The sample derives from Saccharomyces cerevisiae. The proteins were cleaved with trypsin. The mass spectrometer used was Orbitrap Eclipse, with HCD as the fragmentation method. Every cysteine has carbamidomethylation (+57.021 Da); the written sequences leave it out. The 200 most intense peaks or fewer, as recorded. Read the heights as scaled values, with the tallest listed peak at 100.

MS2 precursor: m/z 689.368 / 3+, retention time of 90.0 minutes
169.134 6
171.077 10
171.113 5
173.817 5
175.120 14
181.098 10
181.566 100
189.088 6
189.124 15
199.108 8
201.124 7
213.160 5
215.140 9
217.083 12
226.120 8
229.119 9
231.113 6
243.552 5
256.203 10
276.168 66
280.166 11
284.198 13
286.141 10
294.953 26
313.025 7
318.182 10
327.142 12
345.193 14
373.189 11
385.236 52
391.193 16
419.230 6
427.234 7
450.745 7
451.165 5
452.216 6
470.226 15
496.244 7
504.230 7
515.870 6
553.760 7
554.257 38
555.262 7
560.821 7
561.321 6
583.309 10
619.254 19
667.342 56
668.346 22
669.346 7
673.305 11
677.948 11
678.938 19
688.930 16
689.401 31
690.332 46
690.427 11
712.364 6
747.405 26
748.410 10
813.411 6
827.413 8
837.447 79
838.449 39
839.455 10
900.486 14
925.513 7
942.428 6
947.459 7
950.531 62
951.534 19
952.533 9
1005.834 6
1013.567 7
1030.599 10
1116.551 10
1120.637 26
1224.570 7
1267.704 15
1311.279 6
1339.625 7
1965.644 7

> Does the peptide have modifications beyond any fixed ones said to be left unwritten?
Affirmative: acetylation on K10 and acetylation on K12.

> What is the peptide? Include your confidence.
TDPTVGDLFK[Acetyl]IK[Acetyl]LYDTR
Assignment confidence: 90%

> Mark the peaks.
171.113: int. PT-CO; 175.120: y1; 181.098: int. PT-H2O; 189.088: a2; 199.108: int. PT; 201.124: int. TV; 217.083: b2; 229.119: int. DL; 256.203: int. K[Acetyl]I-CO; 276.168: y2; 284.198: int. K[Acetyl]I; 286.141: a3; 318.182: int. FK[Acetyl]; 373.189: y3-H2O; 391.193: y3; 419.230: y6²⁺; 470.226: int. PTVGD; 496.244: b5-H2O; 554.257: y4; 555.262: y4 isotope; 560.821: y8²⁺; 561.321: y8²⁺ isotope; 583.309: int. PTVGDL; 667.342: y5; 668.346: y5 isotope; 669.346: y5 2nd isotope; 837.447: y6; 838.449: y6 isotope; 839.455: y6 2nd isotope; 925.513: y15²⁺; 950.531: y7; 951.534: y7 isotope; 952.533: y7 2nd isotope; 1116.551: b10; 1120.637: y8; 1267.704: y9

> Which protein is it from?
SIT4-associating protein SAP155 (SAP155, P43612), residues 668 to 684.